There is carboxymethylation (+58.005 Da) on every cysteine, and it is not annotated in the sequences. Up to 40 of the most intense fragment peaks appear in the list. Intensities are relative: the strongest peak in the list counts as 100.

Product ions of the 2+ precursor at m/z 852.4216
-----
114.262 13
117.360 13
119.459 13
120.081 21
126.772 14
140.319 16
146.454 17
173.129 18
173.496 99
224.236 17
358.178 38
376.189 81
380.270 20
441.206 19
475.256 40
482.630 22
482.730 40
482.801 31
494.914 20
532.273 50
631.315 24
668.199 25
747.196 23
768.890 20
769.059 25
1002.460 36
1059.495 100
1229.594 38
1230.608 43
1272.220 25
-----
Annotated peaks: 120.081 -> imm(F), 358.178 -> b3-H2O, 376.189 -> b3, 475.256 -> b4, 532.273 -> b5, 1002.460 -> y9, 1059.495 -> y10, 1229.594 -> b12, 1230.608 -> b12 M+1
Top hit: (+27.99)-FSLVGIGGQDLNEGNR, 40%

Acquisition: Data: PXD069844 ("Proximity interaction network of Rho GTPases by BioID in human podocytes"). The biological material was derived from Homo sapiens. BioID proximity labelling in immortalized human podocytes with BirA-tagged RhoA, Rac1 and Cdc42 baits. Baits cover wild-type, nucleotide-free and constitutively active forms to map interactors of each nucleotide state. Experimental condition: material: immortalized podocytes, streptavidin pulldown; treatment: BioID bait Cdc42; genotype: wild type. The protease here was trypsin. These spectra were measured on Orbitrap Fusion.